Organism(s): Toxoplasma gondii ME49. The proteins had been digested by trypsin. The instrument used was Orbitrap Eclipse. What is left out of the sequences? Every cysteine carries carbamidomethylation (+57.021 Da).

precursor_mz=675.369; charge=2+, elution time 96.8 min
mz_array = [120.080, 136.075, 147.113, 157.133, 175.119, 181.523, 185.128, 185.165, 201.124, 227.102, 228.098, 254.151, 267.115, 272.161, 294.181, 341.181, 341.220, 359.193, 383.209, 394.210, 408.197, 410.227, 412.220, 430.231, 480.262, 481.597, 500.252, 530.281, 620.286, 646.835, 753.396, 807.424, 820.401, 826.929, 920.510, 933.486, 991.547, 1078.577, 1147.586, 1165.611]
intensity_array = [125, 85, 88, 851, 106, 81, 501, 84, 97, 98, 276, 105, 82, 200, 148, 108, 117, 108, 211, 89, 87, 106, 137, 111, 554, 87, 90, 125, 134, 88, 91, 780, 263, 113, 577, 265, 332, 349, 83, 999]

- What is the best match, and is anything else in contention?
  {"ALSSALMPVWFK": "99%"}

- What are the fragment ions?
  147.113: y1; 294.181: y2; 480.262: y3; 807.424: y6; 920.510: y7; 991.547: y8; 1078.577: y9; 1165.611: y10; 185.128: b2; 272.161: b3; 359.193: b4; 430.231: b5; 254.151: b3-H2O; 341.181: b4-H2O; 412.220: b5-H2O; 753.396: b8-H2O; 157.133: a2; 201.124: internal LS; 383.209: internal PVW; 530.281: internal PVWF; 120.080: Imm-F

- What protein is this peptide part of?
  Ubiquinol-cytochrome c reductase (TGME49_288750, A0A125YYJ5), residues 40 to 51.

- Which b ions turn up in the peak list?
  b2, b3, b4 and b5.

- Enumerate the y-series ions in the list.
  y1, y2, y3, y6, y7, y8, y9 and y10.